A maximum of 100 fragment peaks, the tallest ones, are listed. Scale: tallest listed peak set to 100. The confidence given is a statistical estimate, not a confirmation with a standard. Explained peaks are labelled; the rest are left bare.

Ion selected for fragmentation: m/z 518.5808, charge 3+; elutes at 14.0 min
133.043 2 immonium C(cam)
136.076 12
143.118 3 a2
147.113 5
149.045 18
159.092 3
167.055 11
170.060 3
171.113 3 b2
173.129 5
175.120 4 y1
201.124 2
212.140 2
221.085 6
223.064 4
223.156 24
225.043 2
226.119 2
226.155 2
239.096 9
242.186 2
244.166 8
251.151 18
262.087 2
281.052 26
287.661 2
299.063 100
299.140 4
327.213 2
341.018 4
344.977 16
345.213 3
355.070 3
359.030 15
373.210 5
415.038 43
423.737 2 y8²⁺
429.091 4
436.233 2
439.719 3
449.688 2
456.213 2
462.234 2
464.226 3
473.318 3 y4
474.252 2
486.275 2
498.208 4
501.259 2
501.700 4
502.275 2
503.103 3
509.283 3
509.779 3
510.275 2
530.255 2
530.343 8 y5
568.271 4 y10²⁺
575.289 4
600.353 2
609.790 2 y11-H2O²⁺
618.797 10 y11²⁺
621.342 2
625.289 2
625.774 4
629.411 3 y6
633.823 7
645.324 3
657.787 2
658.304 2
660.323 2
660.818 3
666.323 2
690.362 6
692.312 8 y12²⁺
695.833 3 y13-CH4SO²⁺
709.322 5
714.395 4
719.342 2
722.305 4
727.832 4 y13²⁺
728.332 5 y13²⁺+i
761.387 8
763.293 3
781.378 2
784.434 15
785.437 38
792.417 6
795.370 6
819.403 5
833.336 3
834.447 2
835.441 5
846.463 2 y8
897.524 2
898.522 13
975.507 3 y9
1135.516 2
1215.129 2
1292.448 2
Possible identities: {"VAM(+15.99)TC(+57.02)EGC(+57.02)VGAVKR": "high, 90%"}
Formula: C61H108N20O21S3
Error: +2.9 ppm
Share of listed intensity explained: 10%
Species: Arabidopsis thaliana

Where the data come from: The biological source of the sample is Arabidopsis thaliana. Sample conditions: material: whole seedlings; time: 11 days old. Digestion protease: trypsin. Fragmentation: HCD; instrument: Orbitrap Fusion Lumos.